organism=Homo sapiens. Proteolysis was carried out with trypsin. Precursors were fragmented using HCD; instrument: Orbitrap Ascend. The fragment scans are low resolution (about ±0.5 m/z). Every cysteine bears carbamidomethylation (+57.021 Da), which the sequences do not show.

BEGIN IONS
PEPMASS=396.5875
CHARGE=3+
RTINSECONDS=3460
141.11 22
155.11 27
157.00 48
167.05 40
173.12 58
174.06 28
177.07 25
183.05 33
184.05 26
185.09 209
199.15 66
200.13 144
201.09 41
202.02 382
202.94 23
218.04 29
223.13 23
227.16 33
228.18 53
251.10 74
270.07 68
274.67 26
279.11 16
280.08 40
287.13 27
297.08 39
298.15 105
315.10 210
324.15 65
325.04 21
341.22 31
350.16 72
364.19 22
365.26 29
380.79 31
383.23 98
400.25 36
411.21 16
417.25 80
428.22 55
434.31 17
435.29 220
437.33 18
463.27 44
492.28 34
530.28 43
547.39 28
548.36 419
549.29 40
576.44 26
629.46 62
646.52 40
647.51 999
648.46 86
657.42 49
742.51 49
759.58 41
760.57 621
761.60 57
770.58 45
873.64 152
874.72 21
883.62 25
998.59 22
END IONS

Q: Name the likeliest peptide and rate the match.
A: ISNLIVLHLR[Label:13C(6)15N(4)]
Reliability: 0.99

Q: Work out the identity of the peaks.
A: 173.12 -> a2 | 185.09 -> y1 | 287.13 -> a3 | 298.15 -> y2 or b3-NH3 | 315.10 -> b3 | 380.79 -> y6++ | 417.25 -> y3-H2O | 428.22 -> b4 | 435.29 -> y3 | 548.36 -> y4 | 549.29 -> y4 M+1 | 647.51 -> y5 | 648.46 -> y5 M+1 | 760.57 -> y6 | 761.60 -> y6 M+1 | 873.64 -> y7 | 874.72 -> y7 M+1

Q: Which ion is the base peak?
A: The peak at m/z 647.51 belongs to y5, i.e. the last 5 residues (VLHLR), charge 1+.

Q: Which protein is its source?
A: DNA replication licensing factor MCM6 (MCM6, Q14566), residues 723 to 732.

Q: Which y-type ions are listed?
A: y1, y3, y4, y5, y6 and y7.

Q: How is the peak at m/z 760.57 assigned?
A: The ion at m/z 760.57 is y6, corresponding to the last 6 residues (IVLHLR), charge 1+.